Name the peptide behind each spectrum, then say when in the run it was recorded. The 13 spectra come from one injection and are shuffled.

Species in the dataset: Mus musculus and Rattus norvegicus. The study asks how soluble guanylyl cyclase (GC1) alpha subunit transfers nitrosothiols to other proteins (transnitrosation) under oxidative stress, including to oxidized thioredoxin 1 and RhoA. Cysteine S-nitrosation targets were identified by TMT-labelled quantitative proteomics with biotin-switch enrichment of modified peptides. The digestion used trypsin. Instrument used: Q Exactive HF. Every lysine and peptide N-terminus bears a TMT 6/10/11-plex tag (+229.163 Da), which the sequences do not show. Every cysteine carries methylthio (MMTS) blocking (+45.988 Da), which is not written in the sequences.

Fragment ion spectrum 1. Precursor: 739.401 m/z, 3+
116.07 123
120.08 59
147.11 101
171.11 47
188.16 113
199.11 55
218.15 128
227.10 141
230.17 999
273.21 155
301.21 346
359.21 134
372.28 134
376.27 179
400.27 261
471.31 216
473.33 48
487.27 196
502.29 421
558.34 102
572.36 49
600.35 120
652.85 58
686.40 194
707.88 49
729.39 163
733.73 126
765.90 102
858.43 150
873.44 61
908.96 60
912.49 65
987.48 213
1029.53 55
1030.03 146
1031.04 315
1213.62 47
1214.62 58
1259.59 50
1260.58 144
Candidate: AVASQPESVDAAERAEK, near certain, 99%
Peak assignments:
230.17: intact tag
502.29: y7++
301.21: b1
400.27: b2
471.31: b3
686.40: b5
376.27: y1
273.21: a1
227.10: internal-PE
372.28: a2
733.73: parent-NH3+++
765.90: y12++
558.34: b4
912.49: b7
873.44: y14++
908.96: y15++
1214.62: b10 13C
652.85: y10++
199.11: internal-PE-CO
1213.62: b10
171.11: internal-VA
Elution time: 92.8 minutes

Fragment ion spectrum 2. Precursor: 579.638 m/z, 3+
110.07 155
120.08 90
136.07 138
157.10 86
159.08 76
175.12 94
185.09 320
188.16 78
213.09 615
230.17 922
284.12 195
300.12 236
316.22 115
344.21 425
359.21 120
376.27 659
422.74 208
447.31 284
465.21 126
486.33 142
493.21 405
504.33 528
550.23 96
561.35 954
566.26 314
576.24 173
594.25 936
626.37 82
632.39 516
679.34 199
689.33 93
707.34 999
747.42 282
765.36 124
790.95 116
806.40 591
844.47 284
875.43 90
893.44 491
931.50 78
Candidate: NCTIVSPDAGGAK, near certain, 99%
Peak assignments:
707.34: b4
561.35: y4
594.25: b3
230.17: intact tag
376.27: y1
213.09: internal-PD
806.40: b5
504.33: y3
632.39: y5
893.44: b6
344.21: b1
493.21: b2
185.09: internal-SP
566.26: a3
447.31: y2
844.47: y7
747.42: y6
300.12: internal-SPD
422.74: y7++
679.34: a4
284.12: internal-PDA
576.24: b3-H2O
465.21: a2
316.22: a1
689.33: b4-H2O
875.43: b6-H2O
157.10: internal-SP-CO
931.50: y8
Elution time: 132.4 minutes

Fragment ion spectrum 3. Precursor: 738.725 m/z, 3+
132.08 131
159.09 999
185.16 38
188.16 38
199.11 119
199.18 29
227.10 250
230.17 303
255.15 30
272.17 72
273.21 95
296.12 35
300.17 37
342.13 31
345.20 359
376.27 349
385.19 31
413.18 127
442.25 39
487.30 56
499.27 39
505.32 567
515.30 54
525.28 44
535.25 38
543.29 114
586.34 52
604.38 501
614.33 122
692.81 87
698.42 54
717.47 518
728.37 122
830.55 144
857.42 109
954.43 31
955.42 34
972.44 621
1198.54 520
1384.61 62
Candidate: DPTANEDPEWILVEK, near certain, 99%
Peak assignments:
159.09: imm(W)
972.44: b7
505.32: y2
1198.54: b9
717.47: y4
604.38: y3
345.20: b1
376.27: y1
230.17: intact tag
227.10: internal-PE
830.55: y5
413.18: internal-PEW
728.37: b5
614.33: b4
199.11: internal-PT
543.29: b3
857.42: b6
272.17: internal-WI-CO
1384.61: b10
487.30: y2-H2O
515.30: a3
586.34: a4
525.28: b3-H2O
442.25: b2
300.17: internal-WI
955.42: b7-NH3
342.13: internal-EDP
954.43: b7-H2O
Elution time: 167.9 minutes

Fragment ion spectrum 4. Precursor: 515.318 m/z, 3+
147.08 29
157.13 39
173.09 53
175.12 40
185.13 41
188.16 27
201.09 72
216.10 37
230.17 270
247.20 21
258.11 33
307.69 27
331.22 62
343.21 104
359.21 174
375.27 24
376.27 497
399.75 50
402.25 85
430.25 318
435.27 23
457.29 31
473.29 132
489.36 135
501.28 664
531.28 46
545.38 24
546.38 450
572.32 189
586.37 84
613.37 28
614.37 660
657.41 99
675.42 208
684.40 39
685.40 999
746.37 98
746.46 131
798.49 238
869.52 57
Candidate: EAALALAEGLK, near certain, 99%
Peak assignments:
685.40: b5
501.28: b3
614.37: b4
376.27: y1
546.38: y3
430.25: b2
230.17: intact tag
798.49: b6
675.42: y4
359.21: b1
489.36: y2
473.29: a3
746.46: y5
657.41: y4-H2O
402.25: a2
586.37: a4
201.09: internal-AE
331.22: a1
869.52: b7
173.09: internal-AE-CO
185.13: internal-AL
157.13: internal-AL-CO
258.11: internal-AEG
Elution time: 165.6 minutes

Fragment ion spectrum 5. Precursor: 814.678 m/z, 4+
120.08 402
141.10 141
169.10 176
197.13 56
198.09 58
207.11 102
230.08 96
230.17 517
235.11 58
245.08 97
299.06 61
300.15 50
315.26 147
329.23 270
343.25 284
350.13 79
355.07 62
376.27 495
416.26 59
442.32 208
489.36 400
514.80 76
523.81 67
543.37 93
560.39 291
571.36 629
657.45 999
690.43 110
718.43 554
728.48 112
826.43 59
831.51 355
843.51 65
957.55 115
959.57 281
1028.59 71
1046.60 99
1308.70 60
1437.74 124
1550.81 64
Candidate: IVEFLQSFDEITAM(ox)TGDGVNDAPALK, very likely, 90%
Peak assignments:
657.45: y4
571.36: b3
718.43: b4
230.17: intact tag
376.27: y1
120.08: imm(F)
489.36: y2
831.51: b5
560.39: y3
343.25: b1
959.57: b6
329.23: y4++
442.32: b2
169.10: internal-AP
315.26: a1
141.10: internal-AP-CO
1437.74: b10
957.55: y7
728.48: y5
690.43: a4
207.11: internal-SF-CO
1046.60: b7
245.08: internal-DE
230.08: internal-ND
543.37: a3
350.13: internal-SFD
1028.59: b7-H2O
843.51: y6
1550.81: b11
1308.70: b9
235.11: internal-SF
Elution time: 176.1 minutes

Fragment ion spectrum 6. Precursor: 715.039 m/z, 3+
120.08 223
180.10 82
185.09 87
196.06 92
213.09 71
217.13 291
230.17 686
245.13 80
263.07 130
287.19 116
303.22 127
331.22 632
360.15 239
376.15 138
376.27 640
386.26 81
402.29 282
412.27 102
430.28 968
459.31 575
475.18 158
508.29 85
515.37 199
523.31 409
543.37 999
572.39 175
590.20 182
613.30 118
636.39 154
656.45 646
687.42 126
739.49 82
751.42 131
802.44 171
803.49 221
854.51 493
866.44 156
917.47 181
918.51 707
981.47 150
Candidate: TVILM(ox)DPFDDDLM(ox)K, near certain, 99%
Peak assignments:
543.37: b3
430.28: b2
918.51: b6
230.17: intact tag
656.45: b4
376.27: y1
331.22: b1
459.31: y2-CH4SO
854.51: b6-CH4SO
523.31: y2
217.13: internal-PF-CO
402.29: a2
360.15: internal-DPF
120.08: imm(F)
803.49: b5
515.37: a3
590.20: internal-PFDDD
917.47: y6-CH4SO
572.39: y3-CH4SO
802.44: y5-CH4SO
475.18: internal-DPFD
866.44: y5
636.39: y3
981.47: y6
376.15: internal-LM(ox)D
751.42: y4
263.07: internal-M(ox)D
303.22: a1
687.42: y4-CH4SO
613.30: y8++
412.27: b2-H2O
185.09: internal-DP-CO
739.49: b5-CH4SO
245.13: internal-PF
213.09: internal-DP
Elution time: 168.4 minutes

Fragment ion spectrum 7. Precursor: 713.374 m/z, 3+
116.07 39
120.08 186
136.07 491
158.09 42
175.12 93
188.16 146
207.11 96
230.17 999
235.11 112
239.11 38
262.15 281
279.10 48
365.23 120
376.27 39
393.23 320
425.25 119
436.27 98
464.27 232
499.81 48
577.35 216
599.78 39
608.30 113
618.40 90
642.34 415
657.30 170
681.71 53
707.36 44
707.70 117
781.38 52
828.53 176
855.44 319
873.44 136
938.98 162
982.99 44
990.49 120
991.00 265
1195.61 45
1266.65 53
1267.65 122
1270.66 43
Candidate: YALYDASFETKESR, near certain, 99%
Peak assignments:
230.17: intact tag
136.07: imm(Y)
642.34: y9++
393.23: b1
855.44: b5
262.15: y2
464.27: b2
577.35: b3
120.08: imm(F)
938.98: b12++
873.44: y13++
365.23: a1
425.25: y5++
707.70: parent-NH3+++
235.11: internal-SF
436.27: a2
207.11: internal-SF-CO
175.12: y1
1266.65: y9-NH3
781.38: y11++
279.10: internal-YD
1195.61: y8-NH3
707.36: parent-H2O+++
158.09: y1-NH3
Elution time: 137.6 minutes

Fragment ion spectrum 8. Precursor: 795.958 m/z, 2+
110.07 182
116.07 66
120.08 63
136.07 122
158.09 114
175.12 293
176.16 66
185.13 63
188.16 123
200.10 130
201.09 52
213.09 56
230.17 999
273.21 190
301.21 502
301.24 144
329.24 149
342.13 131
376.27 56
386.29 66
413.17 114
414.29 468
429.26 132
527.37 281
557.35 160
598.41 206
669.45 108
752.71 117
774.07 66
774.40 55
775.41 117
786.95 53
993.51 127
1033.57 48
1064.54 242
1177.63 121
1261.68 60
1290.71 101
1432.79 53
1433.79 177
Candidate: ALIAAQYSGAQIR, near certain, 99%
Peak assignments:
230.17: intact tag
301.21: b1
414.29: b2
175.12: y1
527.37: b3
1064.54: y10
598.41: b4
273.21: a1
200.10: internal-AQ
993.51: y9
136.07: imm(Y)
1177.63: y11
158.09: y1-NH3
669.45: b5
1290.71: y12
386.29: a2
185.13: internal-IA
786.95: parent-H2O++
Elution time: 133.9 minutes

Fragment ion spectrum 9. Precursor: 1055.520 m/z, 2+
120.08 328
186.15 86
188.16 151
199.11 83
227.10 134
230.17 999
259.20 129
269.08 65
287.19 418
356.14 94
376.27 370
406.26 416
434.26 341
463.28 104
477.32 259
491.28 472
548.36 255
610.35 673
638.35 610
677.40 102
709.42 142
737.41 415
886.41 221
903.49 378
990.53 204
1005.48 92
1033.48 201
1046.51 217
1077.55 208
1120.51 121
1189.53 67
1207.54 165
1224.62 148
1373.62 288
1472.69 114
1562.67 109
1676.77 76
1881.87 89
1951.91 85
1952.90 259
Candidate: GFGFVCFSSPEEATK, near certain, 99%
Peak assignments:
230.17: intact tag
610.35: a4
638.35: b4
491.28: b3
287.19: b1
406.26: a2
737.41: b5
903.49: y6
376.27: y1
434.26: b2
120.08: imm(F)
1373.62: y10
477.32: y2
548.36: y3
886.41: b6
1046.51: parent-H2O++
1077.55: y8
990.53: y7
1033.48: b7
1207.54: b9
1224.62: y9
709.42: a5
227.10: internal-PE
259.20: a1
1120.51: b8
1472.69: y11
1562.67: b12
463.28: a3
677.40: y4
356.14: internal-PEE
1005.48: a7
199.11: internal-PE-CO
1676.77: y13
1189.53: b9-H2O
Elution time: 170.3 minutes

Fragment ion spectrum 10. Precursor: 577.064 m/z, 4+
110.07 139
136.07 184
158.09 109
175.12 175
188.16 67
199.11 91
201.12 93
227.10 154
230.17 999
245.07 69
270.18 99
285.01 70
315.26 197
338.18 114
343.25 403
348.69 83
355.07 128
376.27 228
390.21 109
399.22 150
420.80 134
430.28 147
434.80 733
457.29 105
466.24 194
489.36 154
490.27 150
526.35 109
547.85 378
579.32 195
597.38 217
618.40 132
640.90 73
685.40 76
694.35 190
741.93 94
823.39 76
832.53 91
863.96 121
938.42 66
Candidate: LPAKPEVSSDEDIQYR, near certain, 99%
Peak assignments:
230.17: intact tag
434.80: b4++
343.25: b1
547.85: b6++
597.38: b7++
315.26: a1
579.32: y4
466.24: y3
694.35: y5
136.07: imm(Y)
175.12: y1
227.10: internal-PE
863.96: b12++
338.18: y2
526.35: internal-PAK
158.09: y1-NH3
741.93: b10++
199.11: internal-PE-CO
823.39: y6
640.90: b8++
245.07: internal-DE
938.42: y7
Elution time: 128.9 minutes

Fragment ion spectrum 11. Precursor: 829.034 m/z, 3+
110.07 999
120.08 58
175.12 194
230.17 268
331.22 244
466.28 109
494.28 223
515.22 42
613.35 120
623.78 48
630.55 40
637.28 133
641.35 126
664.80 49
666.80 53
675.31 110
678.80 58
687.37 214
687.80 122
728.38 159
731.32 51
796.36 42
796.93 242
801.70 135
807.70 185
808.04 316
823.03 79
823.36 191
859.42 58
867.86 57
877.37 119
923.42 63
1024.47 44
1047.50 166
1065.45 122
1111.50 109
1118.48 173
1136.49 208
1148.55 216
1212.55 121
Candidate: TYFSCTSAHTSTGDGTAM(ox)VTR, near certain, 99%
Peak assignments:
110.07: imm(H)
808.04: parent-CH4SO+++ 13C
230.17: intact tag
331.22: b1
494.28: b2
1148.55: y12-CH4SO
687.37: y7-CH4SO
1136.49: b8
175.12: y1
823.36: parent-NH3+++
807.70: parent-CH4SO+++
1118.48: b8-H2O
1047.50: y11-CH4SO
728.38: b4
637.28: b9++
641.35: b3
1065.45: b7
687.80: b10++
1212.55: y12
613.35: a3
877.37: b5
675.31: y13++
466.28: a2
1111.50: y11
823.03: parent-H2O+++
923.42: y9
120.08: imm(F)
678.80: b10-H2O++
859.42: y9-CH4SO
867.86: b14++
731.32: b11++
1024.47: y10
Elution time: 116.8 minutes

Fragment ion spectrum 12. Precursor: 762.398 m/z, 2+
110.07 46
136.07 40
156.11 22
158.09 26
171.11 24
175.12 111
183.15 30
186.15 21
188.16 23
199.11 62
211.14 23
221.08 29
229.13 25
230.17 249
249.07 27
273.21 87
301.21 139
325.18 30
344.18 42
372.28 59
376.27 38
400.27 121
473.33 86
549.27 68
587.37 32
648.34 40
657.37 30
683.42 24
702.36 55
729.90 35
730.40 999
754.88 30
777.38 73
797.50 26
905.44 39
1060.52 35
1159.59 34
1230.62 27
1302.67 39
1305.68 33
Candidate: AVCVEAGM(ox)IALR, near certain, 99%
Peak assignments:
730.40: parent-CH4SO++
230.17: intact tag
301.21: b1
400.27: b2
175.12: y1
273.21: a1
777.38: b5
549.27: b3
372.28: a2
648.34: b4
905.44: b7
1060.52: y10-CH4SO
1159.59: y11-CH4SO
221.08: internal-VC-CO
249.07: internal-VC
158.09: y1-NH3
683.42: y7-CH4SO
Elution time: 164.2 minutes

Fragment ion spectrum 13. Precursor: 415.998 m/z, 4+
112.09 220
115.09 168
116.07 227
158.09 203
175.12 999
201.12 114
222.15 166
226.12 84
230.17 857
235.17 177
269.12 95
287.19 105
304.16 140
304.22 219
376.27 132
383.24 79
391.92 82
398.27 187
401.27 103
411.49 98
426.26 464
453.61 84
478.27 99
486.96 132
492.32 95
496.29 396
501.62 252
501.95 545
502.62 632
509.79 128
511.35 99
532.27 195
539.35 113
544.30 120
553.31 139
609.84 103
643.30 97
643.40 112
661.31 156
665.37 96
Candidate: GRLSKEDIER, near certain, 99%
Peak assignments:
175.12: y1
230.17: intact tag
426.26: b2-NH3
496.29: b9+++
112.09: imm(R-NH3)
158.09: y1-NH3
532.27: y4
222.15: b2++
661.31: y5
304.16: y2
553.31: y7++
509.79: y6++
201.12: internal-LS
539.35: b3-NH3
643.40: b4
287.19: b1
609.84: y8++
411.49: parent-H2O++++
643.30: y5-H2O
492.32: b5-NH3++
Elution time: 70.9 minutes